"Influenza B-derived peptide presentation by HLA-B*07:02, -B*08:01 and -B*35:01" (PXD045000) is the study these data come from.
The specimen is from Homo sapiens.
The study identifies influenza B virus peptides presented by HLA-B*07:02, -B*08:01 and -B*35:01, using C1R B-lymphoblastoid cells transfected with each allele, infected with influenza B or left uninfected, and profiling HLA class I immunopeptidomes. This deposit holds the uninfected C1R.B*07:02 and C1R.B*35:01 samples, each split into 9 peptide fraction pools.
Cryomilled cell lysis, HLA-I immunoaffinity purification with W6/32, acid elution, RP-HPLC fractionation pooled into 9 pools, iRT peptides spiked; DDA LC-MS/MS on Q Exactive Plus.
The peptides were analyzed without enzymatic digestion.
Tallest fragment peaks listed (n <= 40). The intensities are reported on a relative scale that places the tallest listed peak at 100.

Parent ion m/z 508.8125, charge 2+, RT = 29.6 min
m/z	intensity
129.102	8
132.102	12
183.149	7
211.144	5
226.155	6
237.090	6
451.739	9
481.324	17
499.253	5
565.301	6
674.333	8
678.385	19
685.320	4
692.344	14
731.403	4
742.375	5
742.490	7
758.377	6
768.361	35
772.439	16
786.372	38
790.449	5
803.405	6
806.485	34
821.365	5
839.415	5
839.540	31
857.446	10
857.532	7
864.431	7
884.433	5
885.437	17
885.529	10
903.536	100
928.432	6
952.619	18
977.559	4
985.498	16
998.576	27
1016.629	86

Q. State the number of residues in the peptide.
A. A total of 9 residues.

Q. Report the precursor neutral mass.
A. Applying (m/z − 1.00728) × 2 yields 1015.610 Da.

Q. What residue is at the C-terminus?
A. Leucine or isoleucine, written L/I.

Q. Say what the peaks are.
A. y1+ (132.102) | y5+ (565.301) | y6+ (678.385) | y7+ (806.485) | y8+ (903.536) | b2+ (211.144) | b8+ (885.529) | y8-CH4SO+ (839.540) | a2+ (183.149) | a8+ (857.532)

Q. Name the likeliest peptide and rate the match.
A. LPKLKSM(ox)AL
How sure: 99%

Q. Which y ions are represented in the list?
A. y1, y5, y6, y7 and y8.

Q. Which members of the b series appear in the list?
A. b2 and b8.

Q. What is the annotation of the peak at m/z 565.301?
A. The peak at m/z 565.301 is the ion y5+, which here means the last 5 residues (KSMAL), charge 1+.